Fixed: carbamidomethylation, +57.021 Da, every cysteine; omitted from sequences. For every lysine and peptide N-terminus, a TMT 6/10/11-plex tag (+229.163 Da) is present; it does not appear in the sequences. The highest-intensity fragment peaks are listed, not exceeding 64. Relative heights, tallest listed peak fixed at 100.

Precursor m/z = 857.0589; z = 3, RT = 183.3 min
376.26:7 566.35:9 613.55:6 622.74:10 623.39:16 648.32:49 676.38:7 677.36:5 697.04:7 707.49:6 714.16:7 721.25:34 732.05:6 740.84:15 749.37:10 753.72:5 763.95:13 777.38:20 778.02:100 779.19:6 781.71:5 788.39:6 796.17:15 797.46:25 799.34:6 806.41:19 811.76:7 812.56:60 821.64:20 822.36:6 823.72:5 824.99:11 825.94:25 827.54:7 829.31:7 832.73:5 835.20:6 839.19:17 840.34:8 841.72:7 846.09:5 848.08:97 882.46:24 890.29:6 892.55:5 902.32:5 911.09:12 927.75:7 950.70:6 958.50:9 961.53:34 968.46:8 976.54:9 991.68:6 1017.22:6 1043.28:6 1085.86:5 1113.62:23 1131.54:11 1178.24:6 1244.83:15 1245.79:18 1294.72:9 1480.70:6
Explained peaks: {"648.32": "y5", "961.53": "b15 2+", "797.46": "b11 2+", "825.94": "b12 2+", "882.46": "b13 2+", "1113.62": "b7-H2O or b18-H2O 2+", "806.41": "y7", "740.84": "b10 2+", "911.09": "b14 2+", "1131.54": "b7", "749.37": "y6", "958.50": "y9-H2O", "976.54": "y9", "566.35": "b7 2+", "1294.72": "b8", "968.46": "b6", "1480.70": "b10", "822.36": "b5-H2O"}
Sequence: NYM[+15.9949]DAQYYGEIGIGTPPQCF [90%]
Modified residues: oxidation on M3; Molecular formula: C112[13C]4H166N25[15N]O36S2; Neutral mass: 2568.155 Da

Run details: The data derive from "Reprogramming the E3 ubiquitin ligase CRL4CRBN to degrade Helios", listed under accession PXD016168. Source organism: Homo sapiens. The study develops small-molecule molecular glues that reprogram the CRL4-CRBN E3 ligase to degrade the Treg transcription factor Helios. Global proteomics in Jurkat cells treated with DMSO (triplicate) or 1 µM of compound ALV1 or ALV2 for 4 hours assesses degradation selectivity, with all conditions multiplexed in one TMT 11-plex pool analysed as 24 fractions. Sample conditions: run type: fraction series; strain: Jurkat; material: cells; health: T-cell acute lymphoblastic leukemia cell line; time: 4 hours; tmt channels: vehicle (DMSO) x3, ALV1 1 µM, ALV2 1 µM; fraction: 11. The protease here was trypsin. These are CID spectra acquired on Orbitrap Fusion Lumos. Expect fragment mass errors of up to 0.5 m/z.